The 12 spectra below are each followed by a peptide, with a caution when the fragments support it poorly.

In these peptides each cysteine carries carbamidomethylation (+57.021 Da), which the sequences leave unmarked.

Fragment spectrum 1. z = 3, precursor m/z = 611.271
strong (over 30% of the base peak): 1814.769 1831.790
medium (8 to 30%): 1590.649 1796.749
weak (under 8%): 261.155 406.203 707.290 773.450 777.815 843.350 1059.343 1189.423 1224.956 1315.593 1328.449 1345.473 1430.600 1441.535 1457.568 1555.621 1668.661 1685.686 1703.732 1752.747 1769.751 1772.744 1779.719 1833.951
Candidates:
1. QLCDNAGFDATNILNK, carrying a calcium ion in place of two protons (+37.947 Da) at an undetermined site, probability 40%
Matched peaks: 261.16 (y2), 773.45 (y7), 1590.65 (y14), 1703.73 (y15), 1059.34 (b9), 1345.47 (b12), 1685.69 (b15), 1328.45 (b12-NH3), 1441.54 (b13-NH3), 1668.66 (b15-NH3), 1831.79 (p)

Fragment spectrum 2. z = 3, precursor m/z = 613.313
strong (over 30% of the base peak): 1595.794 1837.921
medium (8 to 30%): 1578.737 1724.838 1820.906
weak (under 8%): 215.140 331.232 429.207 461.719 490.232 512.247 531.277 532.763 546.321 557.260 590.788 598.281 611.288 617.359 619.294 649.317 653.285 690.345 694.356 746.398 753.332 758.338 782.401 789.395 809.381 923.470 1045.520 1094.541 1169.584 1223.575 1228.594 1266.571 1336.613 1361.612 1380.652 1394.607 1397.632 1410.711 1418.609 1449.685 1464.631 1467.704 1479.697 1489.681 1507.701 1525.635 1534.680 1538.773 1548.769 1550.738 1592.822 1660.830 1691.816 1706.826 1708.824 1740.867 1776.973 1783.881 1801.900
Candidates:
1. LEGQLEALSLEASQALK plus a calcium ion in place of two protons (+37.947 Da), site not determined, probability 90%
Matched peaks: 331.23 (y3), 546.32 (y5), 617.36 (y6), 649.32 (y12^2), 1410.71 (y13), 1538.77 (y14), 1595.79 (y15), 1724.84 (y16), 1507.70 (b14), 1578.74 (b15), 1691.82 (b16), 789.40 (y15-H2O^2), 1706.83 (y16-H2O), 923.47 (b9-H2O), 1361.61 (b13-H2O), 1489.68 (b14-H2O), 215.14 (a2), 1479.70 (a14), 1550.74 (a15), 1837.92 (p)

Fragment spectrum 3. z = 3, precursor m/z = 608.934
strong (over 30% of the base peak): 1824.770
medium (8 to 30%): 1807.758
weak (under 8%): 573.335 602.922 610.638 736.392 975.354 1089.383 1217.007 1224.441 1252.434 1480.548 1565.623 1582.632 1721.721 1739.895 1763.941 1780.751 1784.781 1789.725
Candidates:
1. NKDQGTYEDYVEGLR, carrying a potassium ion in place of a proton (+37.956 Da) at an undetermined site, probability 40%
Matched peaks: 573.34 (y5), 736.39 (y6), 1582.63 (y13), 1089.38 (b9), 1252.43 (b10), 1480.55 (b12), 1565.62 (y13-NH3), 1224.44 (a10), 602.92 (p-H2O^3), 1824.77 (p)

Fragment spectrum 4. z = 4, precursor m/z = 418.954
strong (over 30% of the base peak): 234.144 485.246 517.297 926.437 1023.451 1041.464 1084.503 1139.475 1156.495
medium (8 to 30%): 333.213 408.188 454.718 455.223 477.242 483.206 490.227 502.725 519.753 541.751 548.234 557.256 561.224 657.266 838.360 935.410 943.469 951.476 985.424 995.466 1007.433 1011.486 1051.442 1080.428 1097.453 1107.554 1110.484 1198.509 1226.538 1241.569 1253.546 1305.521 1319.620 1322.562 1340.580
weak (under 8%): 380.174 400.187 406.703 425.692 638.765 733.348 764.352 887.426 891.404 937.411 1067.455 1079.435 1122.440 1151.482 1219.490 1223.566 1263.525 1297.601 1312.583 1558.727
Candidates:
1. NGFIQSLKDDPSVSK with a potassium ion in place of a proton (+37.956 Da); the site is not settled, probability 90%
Matched peaks: 234.14 (y2), 333.21 (y3), 517.30 (y5), 557.26 (y10^2), 1241.57 (y11), 1558.73 (y14), 1041.46 (b9), 1156.50 (b10), 1253.55 (b11), 1340.58 (b12), 1223.57 (y11-H2O), 1023.45 (b9-H2O), 1139.48 (b10-NH3), 1322.56 (b12-H2O), 1312.58 (a12)

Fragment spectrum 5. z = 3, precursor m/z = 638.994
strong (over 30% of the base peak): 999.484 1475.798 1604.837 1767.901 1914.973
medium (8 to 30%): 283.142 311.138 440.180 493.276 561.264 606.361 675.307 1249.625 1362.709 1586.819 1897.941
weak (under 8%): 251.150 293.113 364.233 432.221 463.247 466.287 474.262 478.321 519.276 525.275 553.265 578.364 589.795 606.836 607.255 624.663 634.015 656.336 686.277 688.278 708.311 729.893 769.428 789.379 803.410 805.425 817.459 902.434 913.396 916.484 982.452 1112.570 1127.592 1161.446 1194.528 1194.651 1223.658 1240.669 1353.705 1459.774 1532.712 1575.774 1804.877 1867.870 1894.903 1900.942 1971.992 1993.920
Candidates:
1. FYEILHLPNLNEEQR, probability 99%
Modifications: none
Matched peaks: 432.22 (y3), 561.26 (y4), 675.31 (y5), 902.43 (y7), 999.48 (y8), 1112.57 (y9), 1249.63 (y10), 1362.71 (y11), 1475.80 (y12), 1604.84 (y13), 1767.90 (y14), 311.14 (b2), 440.18 (b3), 553.27 (b4), 803.41 (b6), 916.48 (b7), 1127.59 (b9), 1240.67 (b10), 982.45 (y8-NH3), 729.89 (y12-NH3^2), 1586.82 (y13-H2O), 1223.66 (b10-NH3), 283.14 (a2), 1914.97 (p), 251.15 (int LH), 293.11 (int YE), 364.23 (int ILH), 493.28 (int EILH)

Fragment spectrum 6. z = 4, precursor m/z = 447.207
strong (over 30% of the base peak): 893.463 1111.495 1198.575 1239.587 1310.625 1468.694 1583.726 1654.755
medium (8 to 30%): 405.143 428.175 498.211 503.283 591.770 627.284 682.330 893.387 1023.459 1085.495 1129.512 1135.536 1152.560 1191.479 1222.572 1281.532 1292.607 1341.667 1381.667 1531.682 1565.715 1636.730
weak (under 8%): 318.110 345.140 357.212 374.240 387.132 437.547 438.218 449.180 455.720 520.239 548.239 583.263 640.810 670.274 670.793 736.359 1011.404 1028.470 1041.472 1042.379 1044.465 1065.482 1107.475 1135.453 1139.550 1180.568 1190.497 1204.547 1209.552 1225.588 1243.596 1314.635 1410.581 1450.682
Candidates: no reliable match

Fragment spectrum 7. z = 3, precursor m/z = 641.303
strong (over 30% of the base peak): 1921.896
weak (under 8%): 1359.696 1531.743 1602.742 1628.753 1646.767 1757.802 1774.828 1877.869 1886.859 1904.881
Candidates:
1. FQDGDLTLYQSNTILR with a calcium ion in place of two protons (+37.947 Da) (unlocalised), probability 40%
Matched peaks: 1531.74 (y13), 1646.77 (y14), 1774.83 (y15), 1628.75 (y14-H2O), 1757.80 (y15-NH3), 1921.90 (p)

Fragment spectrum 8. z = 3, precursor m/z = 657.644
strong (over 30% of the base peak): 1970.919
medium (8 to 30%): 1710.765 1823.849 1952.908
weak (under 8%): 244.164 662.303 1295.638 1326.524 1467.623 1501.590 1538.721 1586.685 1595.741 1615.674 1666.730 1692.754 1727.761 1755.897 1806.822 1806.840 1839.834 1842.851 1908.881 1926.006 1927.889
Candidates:
1. FLDGNELTLADCNLLPK and a calcium ion in place of two protons (+37.947 Da), position not fixed by the fragments, probability 40%
Matched peaks: 244.16 (y2), 1538.72 (y13), 1595.74 (y14), 1710.77 (y15), 1823.85 (y16), 1501.59 (b13), 1727.76 (b15), 1692.75 (y15-H2O), 1970.92 (p)

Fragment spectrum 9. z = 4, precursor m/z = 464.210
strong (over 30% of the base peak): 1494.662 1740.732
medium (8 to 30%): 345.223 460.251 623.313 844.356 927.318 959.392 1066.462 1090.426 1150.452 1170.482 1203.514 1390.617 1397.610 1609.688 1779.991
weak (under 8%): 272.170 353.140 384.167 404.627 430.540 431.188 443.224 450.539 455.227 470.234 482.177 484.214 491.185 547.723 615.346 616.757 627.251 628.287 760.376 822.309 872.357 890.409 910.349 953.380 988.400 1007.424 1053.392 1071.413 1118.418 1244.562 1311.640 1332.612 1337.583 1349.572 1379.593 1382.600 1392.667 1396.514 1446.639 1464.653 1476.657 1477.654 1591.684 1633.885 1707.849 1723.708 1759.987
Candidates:
1. IMDPNIVGSEHYDVAR and a calcium ion in place of two protons (+37.947 Da), position not fixed by the fragments, probability 90%
Matched peaks: 345.22 (y3), 460.25 (y4), 623.31 (y5), 760.38 (y6), 1071.41 (y9), 1170.48 (y10), 1397.61 (y12), 1494.66 (y13), 1609.69 (y14), 1740.73 (y15), 443.22 (y4-NH3), 1379.59 (y12-H2O), 1476.66 (y13-H2O), 1591.68 (y14-H2O), 1723.71 (y15-NH3), 1477.65 (y13-H2O 13C)

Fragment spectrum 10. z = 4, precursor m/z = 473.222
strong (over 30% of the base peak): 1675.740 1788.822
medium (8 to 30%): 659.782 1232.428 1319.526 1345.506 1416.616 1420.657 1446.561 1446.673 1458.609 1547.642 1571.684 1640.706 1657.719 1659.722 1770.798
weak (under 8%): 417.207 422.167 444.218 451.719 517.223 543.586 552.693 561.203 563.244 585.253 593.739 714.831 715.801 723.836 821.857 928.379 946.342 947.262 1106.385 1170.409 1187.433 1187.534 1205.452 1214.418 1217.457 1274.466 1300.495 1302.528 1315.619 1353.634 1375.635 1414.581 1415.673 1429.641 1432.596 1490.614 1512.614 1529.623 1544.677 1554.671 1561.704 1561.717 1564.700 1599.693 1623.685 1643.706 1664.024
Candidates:
1. TLNDMRQEYEQLIAK with a calcium ion in place of two protons (+37.947 Da); the site is not settled, probability 90%
Matched peaks: 451.72 (y7^2), 1315.62 (y10), 1446.67 (y11), 723.84 (y11^2), 1561.70 (y12), 1675.74 (y13), 1788.82 (y14), 1446.56 (b11), 1429.64 (y11-NH3), 714.83 (y11-H2O^2), 1544.68 (y12-NH3), 1657.72 (y13-H2O), 1770.80 (y14-H2O), 1300.50 (b10-H2O)

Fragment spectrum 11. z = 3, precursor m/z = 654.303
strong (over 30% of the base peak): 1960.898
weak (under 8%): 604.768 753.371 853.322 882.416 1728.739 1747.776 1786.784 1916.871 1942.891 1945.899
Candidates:
1. TLNDELEIIEGMKFDR, carrying a calcium ion in place of two protons (+37.947 Da) at an undetermined site, probability 40%
Matched peaks: 753.37 (y6), 882.42 (y7), 853.32 (b7), 1786.78 (b15), 1728.74 (y14-H2O), 1960.90 (p)

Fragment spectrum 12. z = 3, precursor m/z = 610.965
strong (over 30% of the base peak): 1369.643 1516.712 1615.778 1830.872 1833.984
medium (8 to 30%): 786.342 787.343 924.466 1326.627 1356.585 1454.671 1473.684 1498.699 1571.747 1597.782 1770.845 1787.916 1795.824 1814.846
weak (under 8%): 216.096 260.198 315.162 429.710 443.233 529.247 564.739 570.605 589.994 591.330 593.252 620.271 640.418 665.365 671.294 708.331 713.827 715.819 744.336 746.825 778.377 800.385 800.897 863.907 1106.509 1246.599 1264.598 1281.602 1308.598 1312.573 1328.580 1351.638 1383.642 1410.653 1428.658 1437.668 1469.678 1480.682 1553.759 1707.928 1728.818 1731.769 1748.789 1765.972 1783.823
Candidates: no reliable match

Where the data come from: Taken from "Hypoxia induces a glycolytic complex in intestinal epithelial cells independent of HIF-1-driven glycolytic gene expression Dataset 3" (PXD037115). The analysed material came from Homo sapiens. Protease: trypsin. The instrument used was Q Exactive. The peak lists were processed by MaxQuant, which moves fragments of known charge to their 1+ m/z.